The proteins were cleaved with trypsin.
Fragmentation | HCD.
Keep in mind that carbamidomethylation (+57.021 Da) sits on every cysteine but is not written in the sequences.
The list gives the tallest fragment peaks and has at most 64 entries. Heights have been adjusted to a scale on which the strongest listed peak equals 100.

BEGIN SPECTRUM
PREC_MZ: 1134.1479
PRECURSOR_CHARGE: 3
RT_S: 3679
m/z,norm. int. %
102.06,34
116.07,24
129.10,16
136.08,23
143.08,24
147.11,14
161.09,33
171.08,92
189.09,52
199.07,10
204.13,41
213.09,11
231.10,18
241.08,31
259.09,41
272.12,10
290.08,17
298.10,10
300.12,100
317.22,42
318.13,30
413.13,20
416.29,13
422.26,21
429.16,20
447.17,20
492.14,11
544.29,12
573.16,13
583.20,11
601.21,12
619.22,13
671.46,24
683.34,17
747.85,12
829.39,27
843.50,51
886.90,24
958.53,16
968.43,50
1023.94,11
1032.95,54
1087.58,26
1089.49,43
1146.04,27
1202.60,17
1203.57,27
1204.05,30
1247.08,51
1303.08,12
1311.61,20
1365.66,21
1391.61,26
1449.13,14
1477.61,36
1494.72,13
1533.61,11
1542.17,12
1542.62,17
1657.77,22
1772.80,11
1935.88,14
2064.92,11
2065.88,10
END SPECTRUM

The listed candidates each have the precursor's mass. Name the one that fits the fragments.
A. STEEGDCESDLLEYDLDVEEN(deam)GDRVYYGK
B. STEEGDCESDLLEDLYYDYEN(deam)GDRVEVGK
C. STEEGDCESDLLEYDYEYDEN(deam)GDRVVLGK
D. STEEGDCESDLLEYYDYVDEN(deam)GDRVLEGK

Candidate C, STEEGDCESDLLEYDYEYDEN(deam)GDRVVLGK. For the b and y ions, the match counts are 23 for A, 19 for B, 36 for C and 23 for D.

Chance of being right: 99%
Interpreted peaks:
300.12 b3-H2O
171.08 b2-H2O
1032.95 y17++
189.09 b2
843.50 y8
1247.08 y21++
968.43 y16++
1089.49 y18++
317.22 y3
204.13 y2
259.09 EE internal
102.06 imm. E
161.09 a2
241.08 EE-H2O internal
318.13 b3
829.39 y14++
1146.04 y19++
1203.57 y20++
1391.61 y23++
1087.58 y10
886.90 y15++
671.46 y6
136.08 imm. Y
1657.77 y14
1365.66 y12
422.26 y8++
447.17 b4
1311.61 y22++
429.16 b4-H2O
231.10 TE internal
1542.62 b26++
683.34 y12++
1202.60 y11
290.08 CE internal
129.10 y1-H2O
958.53 y9
1449.13 y24++
147.11 y1
1935.88 y16
1494.72 y13
619.22 b6
416.29 y4
1542.17 y26++
1303.08 y22-NH3++
544.29 y10++
747.85 y13++
601.21 b6-H2O
1772.80 y15
1533.61 b26-H2O++
2064.92 y17
213.09 TE-H2O internal
492.14 DCES internal
1023.94 y17-H2O++